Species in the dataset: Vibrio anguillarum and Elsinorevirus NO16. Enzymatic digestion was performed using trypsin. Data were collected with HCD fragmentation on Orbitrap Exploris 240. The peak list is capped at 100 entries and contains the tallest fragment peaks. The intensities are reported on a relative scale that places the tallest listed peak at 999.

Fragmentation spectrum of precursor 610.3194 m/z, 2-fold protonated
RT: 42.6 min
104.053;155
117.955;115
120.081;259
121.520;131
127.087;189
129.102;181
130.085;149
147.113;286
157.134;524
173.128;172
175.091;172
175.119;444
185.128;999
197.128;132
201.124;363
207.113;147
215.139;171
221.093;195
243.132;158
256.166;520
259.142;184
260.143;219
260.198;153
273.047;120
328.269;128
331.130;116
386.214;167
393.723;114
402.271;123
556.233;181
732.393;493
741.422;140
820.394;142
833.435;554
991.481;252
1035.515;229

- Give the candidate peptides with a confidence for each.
  LAAMTGASDAAIK, 99%

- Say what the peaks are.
  b2: 185.13
y9: 833.44
a2: 157.13
b3: 256.17
y8: 732.39
y1: 147.11
y11: 1035.52
y1-H2O: 129.10
M immonium: 104.05
y2: 260.20
y1-NH3: 130.09
y4: 402.27

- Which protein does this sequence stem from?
  Chemotaxis protein (EAY07_15835, A0ABD4KSX3, Vibrio anguillarum), residues 55 to 67; it is shared, with other genes numbering 1.

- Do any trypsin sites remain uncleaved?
  No missed cleavages.

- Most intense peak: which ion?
  m/z 185.128 represents b2, namely the first 2 residues (LA), charge 1+.

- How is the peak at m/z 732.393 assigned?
  For m/z 732.393, the assignment is y8: the last 8 residues (GASDAAIK), charge 1+.